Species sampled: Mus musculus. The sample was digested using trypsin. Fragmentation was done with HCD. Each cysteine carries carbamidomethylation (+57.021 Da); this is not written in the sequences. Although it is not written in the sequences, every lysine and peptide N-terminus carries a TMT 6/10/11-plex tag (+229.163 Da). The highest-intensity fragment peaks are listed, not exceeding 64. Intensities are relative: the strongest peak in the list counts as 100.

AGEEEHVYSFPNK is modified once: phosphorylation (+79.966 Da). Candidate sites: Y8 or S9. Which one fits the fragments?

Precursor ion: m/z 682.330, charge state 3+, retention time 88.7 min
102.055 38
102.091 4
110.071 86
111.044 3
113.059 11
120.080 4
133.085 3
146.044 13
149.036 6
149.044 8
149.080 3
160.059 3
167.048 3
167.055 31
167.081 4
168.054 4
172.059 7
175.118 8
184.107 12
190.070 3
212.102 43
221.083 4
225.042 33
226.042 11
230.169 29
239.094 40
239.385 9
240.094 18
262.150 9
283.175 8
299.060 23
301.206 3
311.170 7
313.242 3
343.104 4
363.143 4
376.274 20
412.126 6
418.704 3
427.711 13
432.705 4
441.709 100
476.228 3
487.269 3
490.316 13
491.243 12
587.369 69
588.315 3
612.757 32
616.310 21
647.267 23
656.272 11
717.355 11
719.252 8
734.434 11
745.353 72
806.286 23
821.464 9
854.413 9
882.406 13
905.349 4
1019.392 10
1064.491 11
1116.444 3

The location is Y8: AGEEEHVY(+79.97)SFPNK. Fits Y8, not S9: b8++ at 612.757 and y5 at 821.464.

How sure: 0.99
Labelled peaks: 102.06 is immonium E, 110.07 is immonium H, 120.08 is immonium F, 184.11 is int(PN-CO), 212.10 is int(PN), 230.17 is cleaved tag, 301.21 is b1, 343.10 is int(VY(+79.97)), 376.27 is y1, 432.71 is b6-H2O++, 441.71 is b6++, 487.27 is b3, 490.32 is y2, 491.24 is b7++, 587.37 is y3, 588.32 is a4, 612.76 is b8++, 616.31 is b4, 647.27 is b9-H2O++, 656.27 is b9++, 717.36 is a5, 734.43 is y4, 745.35 is b5, 821.46 is y5, 854.41 is a6, 882.41 is b6, 1064.49 is y6